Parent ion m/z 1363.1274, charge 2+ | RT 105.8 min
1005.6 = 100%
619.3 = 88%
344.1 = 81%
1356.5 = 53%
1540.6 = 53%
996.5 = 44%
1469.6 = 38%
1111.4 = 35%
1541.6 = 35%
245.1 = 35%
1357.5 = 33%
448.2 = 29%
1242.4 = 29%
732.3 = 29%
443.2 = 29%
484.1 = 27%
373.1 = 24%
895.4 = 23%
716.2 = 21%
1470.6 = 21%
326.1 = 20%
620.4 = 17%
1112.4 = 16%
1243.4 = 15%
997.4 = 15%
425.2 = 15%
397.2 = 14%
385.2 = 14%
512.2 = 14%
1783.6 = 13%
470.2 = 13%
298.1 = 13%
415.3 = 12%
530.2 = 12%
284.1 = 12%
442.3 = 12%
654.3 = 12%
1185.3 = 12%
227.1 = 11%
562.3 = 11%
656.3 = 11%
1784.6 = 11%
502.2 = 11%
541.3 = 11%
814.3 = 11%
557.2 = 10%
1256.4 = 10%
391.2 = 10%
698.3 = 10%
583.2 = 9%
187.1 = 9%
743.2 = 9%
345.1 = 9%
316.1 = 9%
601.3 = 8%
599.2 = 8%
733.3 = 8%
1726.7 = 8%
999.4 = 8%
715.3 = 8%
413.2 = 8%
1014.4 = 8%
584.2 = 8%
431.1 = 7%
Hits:
- EDVVSADPEGWALNMDTYIGNGPFK	very strong, 99%
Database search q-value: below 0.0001; Taxon: Filifactor alocis; Measured neutral mass: 2724.240 Da; Order not shown by the fragments: E1-D2, A6-D7, P8-E9, P23-K25
What each peak is:
  227.1 b2-H2O+
  245.1 b2+
  316.1 a3+
  326.1 b3-H2O+
  344.1 b3+
  373.1 y3-H2O+
  391.2 y3+
  425.2 b4-H2O+
  431.1 y4-NH3+
  443.2 b4+
  448.2 y4+
  502.2 a5+
  512.2 b5-H2O+
  530.2 b5+
  562.3 y5+
  583.2 b6-H2O+
  601.3 b6+ or y6-H2O+
  619.3 y6+
  620.4 y6+ isotope
  698.3 b7-H2O+
  715.3 y7-NH3+
  716.2 b7+
  732.3 y7+
  733.3 y7+ isotope
  895.4 y8+
  996.5 y9+
  997.4 y9+ isotope
  999.4 b10+
  1005.6 y18++
  1111.4 y10+
  1112.4 y10+ isotope
  1185.3 b11+
  1242.4 y11+
  1243.4 y11+ isotope
  1256.4 b12+
  1356.5 y12+
  1357.5 y12+ isotope
  1469.6 y13+
  1470.6 y13+ isotope
  1540.6 y14+
  1541.6 y14+ isotope
  1726.7 y15+
  1783.6 y16+
  1784.6 y16+ isotope

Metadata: The sample material stems from Filifactor alocis. Sample details: material: cells; medium: fastidious anaerobe agar; time: 3 days; extract: tryptic digest (PreOmics iST). Protease for the digest: trypsin. Spectra were recorded on Orbitrap Fusion using HCD fragmentation. Low-resolution MS/MS; allow 0.5 m/z on fragment masses.